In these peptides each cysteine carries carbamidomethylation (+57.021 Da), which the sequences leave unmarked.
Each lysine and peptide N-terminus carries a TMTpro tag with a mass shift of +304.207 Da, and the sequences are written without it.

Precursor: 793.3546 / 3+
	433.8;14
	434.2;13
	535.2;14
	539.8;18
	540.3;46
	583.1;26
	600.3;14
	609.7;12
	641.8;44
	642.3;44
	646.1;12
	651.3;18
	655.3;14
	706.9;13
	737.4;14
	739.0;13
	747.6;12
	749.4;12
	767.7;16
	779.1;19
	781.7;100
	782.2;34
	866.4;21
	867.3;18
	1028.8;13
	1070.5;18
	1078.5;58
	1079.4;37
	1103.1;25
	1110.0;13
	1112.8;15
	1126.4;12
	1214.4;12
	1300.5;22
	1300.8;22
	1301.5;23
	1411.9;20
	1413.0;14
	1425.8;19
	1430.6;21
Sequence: WGYDNEGSSPDPSNETYR, 0.90
Modifications: only the fixed ones
Monoisotopic mass: 2377.0419 Da
Error: +0.0 ppm
Intensity explained: 31%
From protein: Zinc carboxypeptidase (KY5_1872c, A0A291Q522)
Protein's organism: Streptomyces formicae
Precursor neutral mass: 2377.042 Da
Marked peaks: {"866.4": "y7", "433.8": "y7++", "1078.5": "y9", "539.8": "y9++", "583.1": "y10++", "655.3": "y12++", "1126.4": "b7", "1300.5": "b9", "651.3": "b9++", "641.8": "b9-H2O++", "1079.4": "y9 13C"}

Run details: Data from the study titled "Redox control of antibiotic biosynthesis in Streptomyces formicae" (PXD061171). This sample is of Streptomyces formicae origin. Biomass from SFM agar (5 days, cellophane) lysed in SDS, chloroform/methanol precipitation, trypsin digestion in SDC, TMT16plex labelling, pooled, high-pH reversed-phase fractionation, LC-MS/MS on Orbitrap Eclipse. The sample: material: whole-cell biomass; medium: SFM agar; time: 5 days growth. The peptides come from proteins digested with trypsin. Data were collected with CID fragmentation on Orbitrap Eclipse. Fragment m/z values are accurate only to about 0.5.